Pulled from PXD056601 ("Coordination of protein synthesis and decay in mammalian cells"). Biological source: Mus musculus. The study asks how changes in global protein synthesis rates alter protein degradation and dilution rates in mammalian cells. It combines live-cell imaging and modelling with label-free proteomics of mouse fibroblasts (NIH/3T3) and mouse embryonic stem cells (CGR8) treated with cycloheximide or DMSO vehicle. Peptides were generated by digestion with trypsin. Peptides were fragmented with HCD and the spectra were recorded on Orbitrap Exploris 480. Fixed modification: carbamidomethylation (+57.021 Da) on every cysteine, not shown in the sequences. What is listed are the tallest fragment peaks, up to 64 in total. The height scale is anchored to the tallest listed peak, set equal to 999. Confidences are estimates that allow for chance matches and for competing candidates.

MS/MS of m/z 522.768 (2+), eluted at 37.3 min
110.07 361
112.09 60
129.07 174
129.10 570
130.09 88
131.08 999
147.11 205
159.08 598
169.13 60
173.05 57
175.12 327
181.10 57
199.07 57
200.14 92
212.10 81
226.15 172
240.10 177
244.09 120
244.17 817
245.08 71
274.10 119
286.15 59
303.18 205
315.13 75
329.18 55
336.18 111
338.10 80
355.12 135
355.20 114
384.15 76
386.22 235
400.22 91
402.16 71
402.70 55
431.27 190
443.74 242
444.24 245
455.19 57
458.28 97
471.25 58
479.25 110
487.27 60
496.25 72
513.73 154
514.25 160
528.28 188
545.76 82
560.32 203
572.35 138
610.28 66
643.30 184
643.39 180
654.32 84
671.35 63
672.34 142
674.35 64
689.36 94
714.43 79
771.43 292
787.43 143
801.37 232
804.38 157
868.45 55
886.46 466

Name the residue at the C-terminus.
The residue is lysine (K).

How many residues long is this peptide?
Residue count: 11.

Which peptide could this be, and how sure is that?
SADGAAKAEPK
How sure: near certain

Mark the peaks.
129.07: GA internal | 129.10: y1-H2O | 130.09: y1-NH3 | 131.08: a2 | 147.11: y1 | 159.08: b2 | 173.05: DG internal | 200.14: AK internal | 226.15: y2-H2O | 244.09: ADG internal | 244.17: y2 | 274.10: b3 | 315.13: ADGA internal | 329.18: KAE internal | 355.20: y3-H2O | 384.15: b5-H2O | 386.22: y8^2 | 402.16: b5 | 443.74: y9^2 | 444.24: y4 | 455.19: b6-H2O | 479.25: y10^2 | 514.25: p-NH3^2 | 654.32: b8-H2O | 672.34: b8 | 771.43: y8 | 801.37: b9 | 868.45: y9-H2O | 886.46: y9

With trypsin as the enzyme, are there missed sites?
n = 1; after K7.